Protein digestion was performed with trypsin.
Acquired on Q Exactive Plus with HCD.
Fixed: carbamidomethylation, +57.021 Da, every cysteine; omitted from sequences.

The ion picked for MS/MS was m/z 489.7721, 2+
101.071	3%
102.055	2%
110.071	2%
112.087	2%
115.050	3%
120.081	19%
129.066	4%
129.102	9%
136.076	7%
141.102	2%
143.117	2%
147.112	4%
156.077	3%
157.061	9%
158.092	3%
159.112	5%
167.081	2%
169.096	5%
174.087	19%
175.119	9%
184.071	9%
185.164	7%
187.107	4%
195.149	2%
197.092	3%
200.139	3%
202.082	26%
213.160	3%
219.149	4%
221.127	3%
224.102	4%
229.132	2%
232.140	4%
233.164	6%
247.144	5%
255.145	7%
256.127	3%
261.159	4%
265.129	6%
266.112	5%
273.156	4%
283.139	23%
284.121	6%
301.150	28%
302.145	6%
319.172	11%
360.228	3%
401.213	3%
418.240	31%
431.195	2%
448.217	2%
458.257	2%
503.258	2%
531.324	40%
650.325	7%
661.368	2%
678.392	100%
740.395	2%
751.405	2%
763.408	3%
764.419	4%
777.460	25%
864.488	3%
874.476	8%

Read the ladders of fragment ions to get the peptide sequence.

A precursor at m/z 489.7721 with charge 2+ means a neutral mass of 977.530 Da.

Reading the y ions from the C-terminus, with water plus a proton (19.018) as the start:
y1 175.119: +156.101 = R
y2 232.140: +57.021 = G
y3 319.172: +87.032 = S
y4 418.240: +99.068 = V
y5 531.324: +113.084 = L/I
y6 678.392: +147.068 = F
y7 777.460: +99.068 = V
y8 864.488: +87.028 = S
MH+ - last y ion: 114.05 = N

b ladder, read from the N-terminal end, beginning with a proton (1.007):
b2 202.082: +201.075 = a gap consistent with N + S
b3 301.150: +99.068 = V
b4 448.217: +147.067 = F

It matches NSVFIVSGR, which is 977.529 Da by calculation. The ladders do not distinguish L from I.

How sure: 99%
Peak identities: 678.39 (y6); 531.32 (y5); 418.24 (y4); 301.15 (b3); 202.08 (b2); 777.46 (y7); 283.14 (b3-H2O); 174.09 (a2); 120.08 (imm(F)); 319.17 (y3); 175.12 (y1); 184.07 (b2-H2O); 185.16 (int. IV-CO); 233.16 (int. FI-CO); 302.15 (y3-NH3); 284.12 (b3-NH3); 169.10 (int. SV-H2O); 159.11 (int. SV-CO); 247.14 (int. VF); 261.16 (int. FI); 232.14 (y2); 219.15 (int. VF-CO); 187.11 (int. SV); 273.16 (a3); 864.49 (y8); 401.21 (y4-NH3); 360.23 (int. VFI); 158.09 (y1-NH3); 213.16 (int. IV); 448.22 (b4); 661.37 (y6-NH3); 112.09 (imm(R-NH3)); 431.20 (b4-NH3)